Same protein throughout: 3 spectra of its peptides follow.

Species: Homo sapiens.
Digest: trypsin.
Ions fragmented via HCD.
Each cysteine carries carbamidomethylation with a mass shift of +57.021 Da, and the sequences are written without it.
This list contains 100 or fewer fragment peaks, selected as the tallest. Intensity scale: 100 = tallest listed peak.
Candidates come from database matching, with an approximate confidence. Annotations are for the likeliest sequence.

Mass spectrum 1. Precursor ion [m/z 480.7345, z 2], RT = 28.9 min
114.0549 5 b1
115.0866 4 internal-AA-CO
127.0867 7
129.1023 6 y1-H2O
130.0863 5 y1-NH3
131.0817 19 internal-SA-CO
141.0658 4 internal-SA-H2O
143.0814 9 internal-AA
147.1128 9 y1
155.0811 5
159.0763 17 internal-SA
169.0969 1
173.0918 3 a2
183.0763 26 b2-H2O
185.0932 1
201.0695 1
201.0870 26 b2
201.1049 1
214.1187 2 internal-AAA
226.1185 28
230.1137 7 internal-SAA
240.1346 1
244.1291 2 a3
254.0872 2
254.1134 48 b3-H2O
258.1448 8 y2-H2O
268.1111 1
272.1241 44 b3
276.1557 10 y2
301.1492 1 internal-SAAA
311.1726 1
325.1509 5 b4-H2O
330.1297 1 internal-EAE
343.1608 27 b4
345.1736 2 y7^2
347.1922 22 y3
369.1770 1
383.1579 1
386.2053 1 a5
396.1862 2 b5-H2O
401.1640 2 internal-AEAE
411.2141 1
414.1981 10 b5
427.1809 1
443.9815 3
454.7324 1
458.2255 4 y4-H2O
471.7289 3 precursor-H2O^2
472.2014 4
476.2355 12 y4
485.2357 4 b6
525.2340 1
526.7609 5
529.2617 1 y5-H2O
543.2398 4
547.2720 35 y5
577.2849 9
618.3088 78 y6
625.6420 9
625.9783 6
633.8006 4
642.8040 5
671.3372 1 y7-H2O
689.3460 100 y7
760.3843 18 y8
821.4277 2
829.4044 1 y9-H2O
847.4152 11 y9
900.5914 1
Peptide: (ac)-ASAAAAEAEK
P(correct): 99%
Other contenders: none found

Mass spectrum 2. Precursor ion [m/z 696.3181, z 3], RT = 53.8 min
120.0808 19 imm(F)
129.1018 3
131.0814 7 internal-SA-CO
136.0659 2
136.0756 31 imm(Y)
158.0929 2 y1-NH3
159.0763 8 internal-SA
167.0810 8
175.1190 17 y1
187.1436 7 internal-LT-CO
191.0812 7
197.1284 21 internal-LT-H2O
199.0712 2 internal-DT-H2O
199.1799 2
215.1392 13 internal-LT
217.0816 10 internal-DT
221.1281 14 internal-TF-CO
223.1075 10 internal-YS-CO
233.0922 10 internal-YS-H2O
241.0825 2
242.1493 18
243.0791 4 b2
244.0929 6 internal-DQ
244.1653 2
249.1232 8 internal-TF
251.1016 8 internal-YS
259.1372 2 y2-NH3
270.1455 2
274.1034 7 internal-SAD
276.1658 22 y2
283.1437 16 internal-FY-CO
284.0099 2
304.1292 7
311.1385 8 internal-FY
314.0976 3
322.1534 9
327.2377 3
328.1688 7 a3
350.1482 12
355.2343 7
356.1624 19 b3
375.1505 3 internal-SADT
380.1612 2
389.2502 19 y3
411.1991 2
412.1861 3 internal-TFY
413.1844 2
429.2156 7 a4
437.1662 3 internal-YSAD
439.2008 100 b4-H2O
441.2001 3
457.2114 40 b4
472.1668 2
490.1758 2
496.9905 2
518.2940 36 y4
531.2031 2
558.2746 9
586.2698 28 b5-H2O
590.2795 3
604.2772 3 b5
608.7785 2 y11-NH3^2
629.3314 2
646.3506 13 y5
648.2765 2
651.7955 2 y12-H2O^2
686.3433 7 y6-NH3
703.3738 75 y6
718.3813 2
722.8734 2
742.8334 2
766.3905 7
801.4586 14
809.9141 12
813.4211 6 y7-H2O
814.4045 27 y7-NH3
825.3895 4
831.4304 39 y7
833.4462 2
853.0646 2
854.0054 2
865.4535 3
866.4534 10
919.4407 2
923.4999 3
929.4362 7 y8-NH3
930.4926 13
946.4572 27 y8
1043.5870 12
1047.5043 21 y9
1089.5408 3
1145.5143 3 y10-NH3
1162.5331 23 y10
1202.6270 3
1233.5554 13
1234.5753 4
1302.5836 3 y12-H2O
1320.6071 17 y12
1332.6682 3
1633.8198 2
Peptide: (pyro)-QMLTFYSADTDQGQELTR
P(correct): 99%
Other contenders: none found

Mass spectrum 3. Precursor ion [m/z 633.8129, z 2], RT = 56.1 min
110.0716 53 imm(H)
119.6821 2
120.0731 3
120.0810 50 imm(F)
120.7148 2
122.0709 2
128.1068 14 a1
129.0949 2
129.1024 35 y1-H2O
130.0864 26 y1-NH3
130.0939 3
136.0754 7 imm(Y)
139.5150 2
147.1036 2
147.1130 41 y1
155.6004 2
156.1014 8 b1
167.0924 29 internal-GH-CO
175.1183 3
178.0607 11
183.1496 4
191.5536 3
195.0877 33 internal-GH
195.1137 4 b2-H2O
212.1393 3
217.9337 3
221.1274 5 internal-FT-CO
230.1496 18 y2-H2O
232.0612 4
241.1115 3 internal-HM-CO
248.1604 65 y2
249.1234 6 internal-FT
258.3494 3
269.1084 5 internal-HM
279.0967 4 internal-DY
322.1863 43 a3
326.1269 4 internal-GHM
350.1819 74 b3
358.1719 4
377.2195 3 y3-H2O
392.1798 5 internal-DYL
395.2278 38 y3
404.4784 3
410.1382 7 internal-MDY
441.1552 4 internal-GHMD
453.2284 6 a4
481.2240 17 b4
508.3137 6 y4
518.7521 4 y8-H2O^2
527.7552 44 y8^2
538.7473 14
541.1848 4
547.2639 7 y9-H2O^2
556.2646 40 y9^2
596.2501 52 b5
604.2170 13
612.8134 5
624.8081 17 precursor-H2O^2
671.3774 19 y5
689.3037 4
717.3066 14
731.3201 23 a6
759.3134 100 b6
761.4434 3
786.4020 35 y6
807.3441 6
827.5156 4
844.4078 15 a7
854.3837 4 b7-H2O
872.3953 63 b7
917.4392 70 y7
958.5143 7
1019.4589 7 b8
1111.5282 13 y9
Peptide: (ac)-LGHMDYLFTK
P(correct): 99%
Other contenders: none found

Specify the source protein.
Uroplakin-1a (UPK1A, O00322).

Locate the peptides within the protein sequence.
ASAAAAEAEK (2-11), QMLTFYSADTDQGQELTR (131-148), LGHMDYLFTK (207-216).

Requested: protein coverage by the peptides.
They cover 15% of the protein, 38 of its 258 residues.